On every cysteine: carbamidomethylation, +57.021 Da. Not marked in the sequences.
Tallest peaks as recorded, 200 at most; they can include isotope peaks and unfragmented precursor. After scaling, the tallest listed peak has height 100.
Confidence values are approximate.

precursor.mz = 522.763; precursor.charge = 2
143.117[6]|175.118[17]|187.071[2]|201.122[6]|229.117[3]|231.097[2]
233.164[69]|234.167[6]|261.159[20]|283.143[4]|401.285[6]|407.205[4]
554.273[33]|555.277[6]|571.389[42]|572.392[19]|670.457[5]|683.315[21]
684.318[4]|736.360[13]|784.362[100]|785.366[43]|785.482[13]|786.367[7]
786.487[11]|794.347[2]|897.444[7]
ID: FLTEFMTR
ID confidence: 0.99
Mods: none | Monoisotopic mass: 1043.5110 Da | Bonds covered: 6 of 7 | Neutral mass: 1043.511 Da | Residues the ladder does not order: M6-T7
Ions assigned: 175.12 [y1] | 231.10 [internal TE] | 233.16 [a2] | 234.17 [a2 isotope] | 261.16 [b2] | 407.21 [y3] | 554.27 [y4] | 555.28 [y4 isotope] | 683.32 [y5] | 684.32 [y5 isotope] | 784.36 [y6] | 785.37 [y6 isotope] | 786.37 [y6 2nd isotope] | 897.44 [y7]

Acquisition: Sample conditions: organism: Homo sapiens; material: dental calculus (ancient). Protease: trypsin. Instrument: Q Exactive HF.